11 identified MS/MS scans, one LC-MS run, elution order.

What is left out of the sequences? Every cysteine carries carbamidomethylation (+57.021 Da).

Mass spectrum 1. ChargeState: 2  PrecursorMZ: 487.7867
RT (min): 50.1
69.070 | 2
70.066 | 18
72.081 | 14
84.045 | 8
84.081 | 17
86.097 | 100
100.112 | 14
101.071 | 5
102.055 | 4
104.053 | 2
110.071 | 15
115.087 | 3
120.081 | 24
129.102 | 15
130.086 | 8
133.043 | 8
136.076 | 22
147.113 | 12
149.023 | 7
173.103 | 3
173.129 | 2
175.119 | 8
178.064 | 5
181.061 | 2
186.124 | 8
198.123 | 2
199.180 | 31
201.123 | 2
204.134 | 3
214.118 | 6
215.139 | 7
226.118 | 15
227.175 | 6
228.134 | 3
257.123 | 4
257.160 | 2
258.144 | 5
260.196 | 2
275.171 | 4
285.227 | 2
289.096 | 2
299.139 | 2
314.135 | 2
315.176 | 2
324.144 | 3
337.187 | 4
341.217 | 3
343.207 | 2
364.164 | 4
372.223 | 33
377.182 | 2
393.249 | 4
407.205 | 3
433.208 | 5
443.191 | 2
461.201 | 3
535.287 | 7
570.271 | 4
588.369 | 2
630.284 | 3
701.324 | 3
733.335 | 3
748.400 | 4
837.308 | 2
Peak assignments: 70.07: P immonium, 72.08: V immonium, 84.05: Q-NH3 immonium, 84.08: K-NH3 immonium, 86.10: L/I immonium, 101.07: Q immonium, 129.10: y(1)-H2O, 130.09: y(1)-NH3, 136.08: Y immonium, 147.11: y(1), 186.12: internal NV-CO, 198.12: internal PQ-CO, 199.18: a(2), 214.12: internal NV, 226.12: internal PQ, 227.18: b(2), 228.13: internal IN, 257.16: y(2)-H2O, 258.14: y(2)-NH3, 275.17: y(2), 341.22: b(3), 372.22: y(3), 377.18: internal NVY, 535.29: y(4), 748.40: y(6)
Suggested sequence: LINVYPQK
Assignment confidence: 99%
PTMs: none
Bonds covered: 6 of 7
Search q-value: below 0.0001
Protein match: dihydropyrimidinase (A0A3Q0KI64)
Measured neutral mass: 973.559 Da

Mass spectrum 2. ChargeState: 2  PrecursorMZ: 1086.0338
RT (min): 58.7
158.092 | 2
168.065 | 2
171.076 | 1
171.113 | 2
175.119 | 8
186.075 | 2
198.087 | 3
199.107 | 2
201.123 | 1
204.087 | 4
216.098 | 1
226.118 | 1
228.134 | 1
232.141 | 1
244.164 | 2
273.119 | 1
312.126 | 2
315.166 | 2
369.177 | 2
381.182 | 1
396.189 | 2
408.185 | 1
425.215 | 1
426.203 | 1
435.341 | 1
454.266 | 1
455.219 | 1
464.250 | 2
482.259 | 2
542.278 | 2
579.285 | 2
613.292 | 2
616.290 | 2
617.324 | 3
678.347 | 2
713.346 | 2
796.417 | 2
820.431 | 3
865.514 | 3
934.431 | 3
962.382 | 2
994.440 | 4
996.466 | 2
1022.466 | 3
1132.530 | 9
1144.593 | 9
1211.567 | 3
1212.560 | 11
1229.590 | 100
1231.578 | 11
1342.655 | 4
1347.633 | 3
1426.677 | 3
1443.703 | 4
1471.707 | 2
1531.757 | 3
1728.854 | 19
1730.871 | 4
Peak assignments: 158.09: y(1)-NH3, 171.11: b(2), 175.12: y(1), 198.09: internal SQ-H2O, 199.11: internal PT, 216.10: internal SQ, 226.12: internal QP, 228.13: b(3), 273.12: internal GSQ, 315.17: b(4), 425.22: b(5)-H2O, 426.20: b(5)-NH3, 713.35: y(14)-H2O++, 934.43: y(9), 1132.53: y(11), 1211.57: y(12)-H2O, 1212.56: y(12)-NH3, 1229.59: y(12), 1342.66: y(13), 1426.68: y(14)-NH3, 1443.70: y(14), 1728.85: y(17)
Suggested sequence: LGGSQPTSTLPPTSNNNSVGSR
Assignment confidence: 90%
PTMs: none
Bonds covered: 10 of 21
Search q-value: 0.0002
Measured neutral mass: 2170.053 Da

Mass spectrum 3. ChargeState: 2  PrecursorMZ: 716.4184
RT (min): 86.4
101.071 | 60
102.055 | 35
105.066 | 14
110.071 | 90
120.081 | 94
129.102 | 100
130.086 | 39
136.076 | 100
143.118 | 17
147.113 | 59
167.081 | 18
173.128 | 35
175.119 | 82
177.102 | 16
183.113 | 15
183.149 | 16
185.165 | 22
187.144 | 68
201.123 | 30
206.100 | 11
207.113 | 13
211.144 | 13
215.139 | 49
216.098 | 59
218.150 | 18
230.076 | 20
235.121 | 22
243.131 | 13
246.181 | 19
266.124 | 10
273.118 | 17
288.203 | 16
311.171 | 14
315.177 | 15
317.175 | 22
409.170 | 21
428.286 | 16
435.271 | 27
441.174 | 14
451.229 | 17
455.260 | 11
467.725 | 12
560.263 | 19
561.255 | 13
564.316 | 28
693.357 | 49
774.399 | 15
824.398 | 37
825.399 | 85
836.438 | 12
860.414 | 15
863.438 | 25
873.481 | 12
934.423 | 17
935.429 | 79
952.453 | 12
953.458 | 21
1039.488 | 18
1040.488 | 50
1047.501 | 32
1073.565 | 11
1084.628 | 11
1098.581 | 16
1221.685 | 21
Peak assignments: 101.07: Q immonium, 102.06: E immonium, 110.07: H immonium, 129.10: y(1)-H2O, 130.09: y(1)-NH3, 147.11: y(1), 183.15: a(2), 211.14: b(2), 246.18: y(2), 1073.57: b(9), 1084.63: y(9), 1221.69: y(10)
Suggested sequence: LPHQLQNLEIVK
Assignment confidence: 90%
PTMs: none
Bonds covered: 5 of 11
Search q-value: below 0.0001
Protein match: LLGL domain-containing protein (A0A5K4FD99)
Measured neutral mass: 1430.822 Da

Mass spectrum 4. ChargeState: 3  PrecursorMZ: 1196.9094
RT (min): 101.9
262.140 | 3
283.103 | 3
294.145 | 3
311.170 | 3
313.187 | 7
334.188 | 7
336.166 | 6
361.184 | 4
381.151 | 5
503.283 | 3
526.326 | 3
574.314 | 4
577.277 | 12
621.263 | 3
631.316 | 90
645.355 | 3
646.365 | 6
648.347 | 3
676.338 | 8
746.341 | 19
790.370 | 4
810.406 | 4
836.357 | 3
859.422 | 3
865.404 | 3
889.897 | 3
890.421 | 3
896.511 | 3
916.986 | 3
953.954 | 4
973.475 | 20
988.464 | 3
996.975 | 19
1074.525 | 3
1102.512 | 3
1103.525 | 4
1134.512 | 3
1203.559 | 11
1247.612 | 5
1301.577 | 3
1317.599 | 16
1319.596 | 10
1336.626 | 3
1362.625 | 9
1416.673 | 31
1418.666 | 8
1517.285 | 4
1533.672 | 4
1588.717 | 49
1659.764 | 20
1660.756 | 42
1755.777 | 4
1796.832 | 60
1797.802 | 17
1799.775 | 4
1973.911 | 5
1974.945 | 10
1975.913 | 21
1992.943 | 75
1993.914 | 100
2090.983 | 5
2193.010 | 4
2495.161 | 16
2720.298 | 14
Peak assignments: 313.19: b(3), 334.19: internal PVH, 361.18: y(3), 381.15: internal HAGD, 577.28: internal PVHAGD, 631.32: y(6), 746.34: y(7), 859.42: y(8), 889.90: y(17)-H2O++, 973.48: y(9), 988.46: y(19)-NH3++, 996.98: y(19)++, 1102.51: y(10), 1103.53: y(10) iso1, 1203.56: y(11), 1317.60: y(12), 1416.67: y(13), 1588.72: y(15), 1659.76: y(16), 1796.83: y(17), 1974.95: y(19)-H2O, 1975.91: y(19)-NH3, 1992.94: y(19)
Suggested sequence: IQANNNNTGQNNLTVPVHAGDVNTENLDGNVEGR
Assignment confidence: 90%
PTMs: none
Bonds covered: 14 of 33
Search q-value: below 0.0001
Protein match: Basigin (G4VD39)
Measured neutral mass: 3587.706 Da

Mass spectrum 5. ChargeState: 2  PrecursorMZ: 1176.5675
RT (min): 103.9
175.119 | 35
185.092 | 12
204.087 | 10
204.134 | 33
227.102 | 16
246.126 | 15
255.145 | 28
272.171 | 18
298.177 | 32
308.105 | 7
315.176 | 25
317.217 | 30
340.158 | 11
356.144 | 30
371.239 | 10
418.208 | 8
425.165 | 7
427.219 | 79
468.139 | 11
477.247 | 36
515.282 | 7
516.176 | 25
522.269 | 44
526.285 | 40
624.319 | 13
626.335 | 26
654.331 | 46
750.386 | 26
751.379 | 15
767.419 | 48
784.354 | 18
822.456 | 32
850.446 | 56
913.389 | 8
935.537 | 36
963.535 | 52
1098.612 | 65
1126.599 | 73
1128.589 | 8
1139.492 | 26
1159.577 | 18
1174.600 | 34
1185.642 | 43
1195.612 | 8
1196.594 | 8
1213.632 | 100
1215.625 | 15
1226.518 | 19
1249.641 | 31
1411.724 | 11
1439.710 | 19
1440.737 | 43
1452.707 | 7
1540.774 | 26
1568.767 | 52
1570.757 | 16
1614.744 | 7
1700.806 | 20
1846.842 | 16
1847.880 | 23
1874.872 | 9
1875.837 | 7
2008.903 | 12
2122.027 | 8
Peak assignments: 204.13: y(2), 315.18: b(3), 317.22: y(3), 356.14: internal PEE, 468.14: internal CFC, 477.25: y(4), 516.18: internal PEEC, 624.32: y(5), 626.34: a(6), 654.33: b(6), 751.38: b(7), 784.35: y(6), 822.46: a(8), 850.45: b(8), 913.39: y(7), 935.54: a(9), 963.54: b(9), 1126.60: b(10), 1139.49: y(9), 1185.64: a(11), 1195.61: b(11)-H2O, 1196.59: b(11)-NH3, 1213.63: b(11), 1226.52: y(10), 1411.72: a(13), 1439.71: b(13), 1540.77: a(14), 1568.77: b(14)
Suggested sequence: TGRPNQPVIYSPEECFCIGK
Assignment confidence: 90%
PTMs: only the fixed ones
Bonds covered: 13 of 19
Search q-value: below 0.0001
Measured neutral mass: 2351.120 Da

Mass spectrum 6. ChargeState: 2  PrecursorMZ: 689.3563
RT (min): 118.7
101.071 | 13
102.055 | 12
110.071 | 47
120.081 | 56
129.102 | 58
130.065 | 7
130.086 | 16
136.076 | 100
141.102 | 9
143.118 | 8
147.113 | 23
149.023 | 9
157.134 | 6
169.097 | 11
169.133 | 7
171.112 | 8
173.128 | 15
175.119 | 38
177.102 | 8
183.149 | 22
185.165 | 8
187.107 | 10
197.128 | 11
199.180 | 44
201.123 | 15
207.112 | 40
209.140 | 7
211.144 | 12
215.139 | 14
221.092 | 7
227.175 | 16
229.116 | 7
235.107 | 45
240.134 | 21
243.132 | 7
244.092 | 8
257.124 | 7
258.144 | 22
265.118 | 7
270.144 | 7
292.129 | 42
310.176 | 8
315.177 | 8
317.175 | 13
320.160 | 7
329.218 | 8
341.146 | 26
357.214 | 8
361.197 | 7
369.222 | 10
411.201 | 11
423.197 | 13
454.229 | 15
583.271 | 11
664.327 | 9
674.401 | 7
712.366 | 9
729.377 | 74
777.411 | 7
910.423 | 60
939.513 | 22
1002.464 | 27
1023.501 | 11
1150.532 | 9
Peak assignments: 102.06: E immonium, 120.08: F immonium, 129.10: y(1)-H2O, 130.09: y(1)-NH3, 136.08: Y immonium, 147.11: y(1), 207.11: a(2), 235.11: b(2), 258.14: y(2)-H2O, 292.13: b(3), 341.15: internal PNE, 454.23: internal IPNE, 583.27: internal PNELE, 729.38: y(6), 939.51: y(8)
Suggested sequence: YAGFPIPNELEK
Assignment confidence: 90%
PTMs: none
Bonds covered: 5 of 11
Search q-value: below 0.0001
Protein match: 2-phosphoxylose phosphatase 1 (A0A3Q0KN94)
Measured neutral mass: 1376.698 Da

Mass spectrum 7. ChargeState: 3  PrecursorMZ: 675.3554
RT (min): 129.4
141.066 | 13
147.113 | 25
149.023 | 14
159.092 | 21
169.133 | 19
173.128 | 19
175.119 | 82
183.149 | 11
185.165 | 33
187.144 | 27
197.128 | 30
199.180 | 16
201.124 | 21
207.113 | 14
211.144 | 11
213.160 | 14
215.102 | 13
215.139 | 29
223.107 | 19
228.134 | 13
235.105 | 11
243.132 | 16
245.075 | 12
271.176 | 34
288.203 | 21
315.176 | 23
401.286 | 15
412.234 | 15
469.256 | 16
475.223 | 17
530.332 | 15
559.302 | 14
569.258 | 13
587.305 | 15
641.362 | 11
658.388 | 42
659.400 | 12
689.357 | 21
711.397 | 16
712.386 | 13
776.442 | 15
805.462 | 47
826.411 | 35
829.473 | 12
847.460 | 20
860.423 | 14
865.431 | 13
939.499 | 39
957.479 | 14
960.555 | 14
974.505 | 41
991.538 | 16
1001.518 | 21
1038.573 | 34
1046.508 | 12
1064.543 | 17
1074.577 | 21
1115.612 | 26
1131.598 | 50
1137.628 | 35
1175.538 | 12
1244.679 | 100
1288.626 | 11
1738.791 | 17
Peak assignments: 175.12: y(1), 187.14: a(2), 197.13: b(2)-H2O, 215.14: b(2), 711.40: y(6), 826.41: y(7), 939.50: y(8), 1038.57: y(9), 1137.63: y(10)
Suggested sequence: LTLNADCVVVLDNTALHR
Assignment confidence: 90%
PTMs: only the fixed ones
Bonds covered: 7 of 17
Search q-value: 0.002
Protein match: Tubulin gamma chain (A0A3Q0KEB3)
Measured neutral mass: 2023.044 Da

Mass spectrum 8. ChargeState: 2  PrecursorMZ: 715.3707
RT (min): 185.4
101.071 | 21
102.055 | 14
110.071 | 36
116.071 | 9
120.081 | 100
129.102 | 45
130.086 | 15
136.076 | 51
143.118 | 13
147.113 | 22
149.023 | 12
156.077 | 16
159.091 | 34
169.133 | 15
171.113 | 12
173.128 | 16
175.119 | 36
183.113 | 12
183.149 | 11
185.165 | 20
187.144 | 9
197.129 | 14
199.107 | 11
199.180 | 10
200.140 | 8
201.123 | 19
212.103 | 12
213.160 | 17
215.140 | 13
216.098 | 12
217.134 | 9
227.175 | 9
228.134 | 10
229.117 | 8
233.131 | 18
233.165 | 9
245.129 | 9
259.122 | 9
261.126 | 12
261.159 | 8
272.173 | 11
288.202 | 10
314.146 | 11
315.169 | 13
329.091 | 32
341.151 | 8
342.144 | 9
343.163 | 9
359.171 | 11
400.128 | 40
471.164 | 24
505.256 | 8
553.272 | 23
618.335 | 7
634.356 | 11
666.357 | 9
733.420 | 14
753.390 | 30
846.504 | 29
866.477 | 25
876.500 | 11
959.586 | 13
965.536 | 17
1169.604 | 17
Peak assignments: 120.08: F immonium, 175.12: y(1), 197.13: b(2)-CH4SO, 233.13: a(2), 261.13: b(2), 505.26: y(4), 618.34: y(5), 965.54: y(8), 1169.60: y(10)
Suggested sequence: M(ox)LGFFSLIGLCR
Assignment confidence: 90%
PTMs: oxidation on M1
Bonds covered: 5 of 11
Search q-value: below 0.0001
Measured neutral mass: 1428.727 Da

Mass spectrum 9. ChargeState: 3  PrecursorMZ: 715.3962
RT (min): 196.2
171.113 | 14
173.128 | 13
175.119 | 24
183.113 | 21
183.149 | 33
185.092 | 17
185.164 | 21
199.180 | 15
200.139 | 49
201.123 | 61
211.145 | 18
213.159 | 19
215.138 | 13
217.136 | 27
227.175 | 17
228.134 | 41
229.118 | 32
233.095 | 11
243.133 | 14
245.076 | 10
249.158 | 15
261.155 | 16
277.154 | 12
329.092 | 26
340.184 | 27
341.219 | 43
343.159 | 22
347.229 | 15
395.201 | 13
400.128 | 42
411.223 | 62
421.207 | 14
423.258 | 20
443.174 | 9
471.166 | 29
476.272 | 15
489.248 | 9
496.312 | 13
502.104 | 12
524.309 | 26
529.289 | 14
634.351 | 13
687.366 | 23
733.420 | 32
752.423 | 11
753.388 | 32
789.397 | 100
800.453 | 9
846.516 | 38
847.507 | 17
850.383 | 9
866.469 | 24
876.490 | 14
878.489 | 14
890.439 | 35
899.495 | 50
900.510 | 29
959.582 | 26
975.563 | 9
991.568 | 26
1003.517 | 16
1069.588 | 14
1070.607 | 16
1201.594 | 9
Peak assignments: 201.12: a(2), 229.12: b(2), 340.18: internal PIE, 347.23: y(3), 395.20: y(7)++, 411.22: internal PIEA, 443.17: internal PTDE, 476.27: y(4), 524.31: internal PIEAI, 687.37: internal PIEAIY, 752.42: b(7), 789.40: y(7), 847.51: b(8)-H2O, 890.44: y(8), 1003.52: y(9)
Suggested sequence: EVLPIEAIYLITPTDESLK
Assignment confidence: 90%
PTMs: none
Bonds covered: 7 of 18
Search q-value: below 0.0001
Measured neutral mass: 2143.167 Da

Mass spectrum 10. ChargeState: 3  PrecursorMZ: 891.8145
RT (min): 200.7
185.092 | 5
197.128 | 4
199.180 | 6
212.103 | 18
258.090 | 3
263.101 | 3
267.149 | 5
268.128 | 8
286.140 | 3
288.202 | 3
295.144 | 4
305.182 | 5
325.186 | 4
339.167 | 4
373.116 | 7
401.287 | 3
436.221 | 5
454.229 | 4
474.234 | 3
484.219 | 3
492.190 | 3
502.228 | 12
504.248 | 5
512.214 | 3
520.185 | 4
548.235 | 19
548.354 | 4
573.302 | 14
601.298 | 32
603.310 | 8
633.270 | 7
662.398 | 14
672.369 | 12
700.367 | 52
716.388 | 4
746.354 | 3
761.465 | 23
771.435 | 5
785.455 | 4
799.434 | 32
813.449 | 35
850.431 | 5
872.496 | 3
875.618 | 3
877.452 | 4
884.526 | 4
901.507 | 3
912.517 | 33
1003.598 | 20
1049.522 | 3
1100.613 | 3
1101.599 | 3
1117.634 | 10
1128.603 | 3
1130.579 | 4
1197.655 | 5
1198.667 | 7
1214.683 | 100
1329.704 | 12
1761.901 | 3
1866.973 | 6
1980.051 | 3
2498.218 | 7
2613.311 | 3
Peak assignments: 185.09: internal PS, 197.13: b(2), 212.10: internal PN, 263.10: internal FD, 268.13: internal PST-H2O, 286.14: internal PST, 288.20: y(2), 325.19: internal PNI, 339.17: internal PPGS, 401.29: y(3), 454.23: internal PNIE, 502.23: internal PPGSY, 504.25: internal PGSYV, 548.24: internal PSTFD, 548.35: y(4), 573.30: a(6), 601.30: b(6), 603.31: internal PGSYVV, 662.40: y(5), 672.37: a(7), 700.37: b(7), 761.47: y(6), 771.44: a(8), 799.43: b(8), 872.50: y(7)-H2O, 884.53: a(9), 912.52: b(9), 1003.60: y(8), 1100.61: y(9)-NH3, 1117.63: y(9), 1197.66: b(12), 1198.67: b(12) iso1, 1214.68: y(10), 1329.70: y(11), 1761.90: y(15)
Suggested sequence: VPPGSYVVIPSTFDPNIEVNFILR
Assignment confidence: 99%
PTMs: none
Bonds covered: 15 of 23
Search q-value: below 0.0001
Measured neutral mass: 2672.422 Da

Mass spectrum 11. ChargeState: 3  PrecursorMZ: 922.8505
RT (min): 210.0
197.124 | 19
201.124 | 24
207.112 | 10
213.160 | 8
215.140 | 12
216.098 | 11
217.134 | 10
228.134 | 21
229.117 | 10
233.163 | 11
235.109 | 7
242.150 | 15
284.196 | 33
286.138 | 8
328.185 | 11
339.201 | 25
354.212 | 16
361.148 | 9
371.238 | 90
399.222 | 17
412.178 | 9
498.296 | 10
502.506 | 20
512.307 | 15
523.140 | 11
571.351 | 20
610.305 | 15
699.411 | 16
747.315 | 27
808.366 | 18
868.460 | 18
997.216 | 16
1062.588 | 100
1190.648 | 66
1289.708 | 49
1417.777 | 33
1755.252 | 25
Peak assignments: 201.12: internal LS, 213.16: internal LV, 216.10: internal QS, 228.13: internal QV, 229.12: internal DL, 242.15: internal LQ, 284.20: b(3), 328.19: internal LVD, 339.20: internal PLQ, 354.21: y(3)-NH3, 371.24: y(3), 571.35: y(5), 699.41: y(6), 1062.59: y(9), 1190.65: y(10), 1289.71: y(11), 1417.78: y(12)
Suggested sequence: GLLVDLLSVDNPLQVQYSIQSIPVR
Assignment confidence: 90%
PTMs: none
Bonds covered: 8 of 24
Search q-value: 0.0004
Protein match: PBPe domain-containing protein (A0A3Q0KG89)
Measured neutral mass: 2765.530 Da

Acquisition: Sample from Schistosoma mansoni. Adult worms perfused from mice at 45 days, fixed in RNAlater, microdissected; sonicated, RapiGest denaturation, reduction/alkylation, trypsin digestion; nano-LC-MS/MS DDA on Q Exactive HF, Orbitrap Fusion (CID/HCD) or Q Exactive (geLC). Cleaved with trypsin.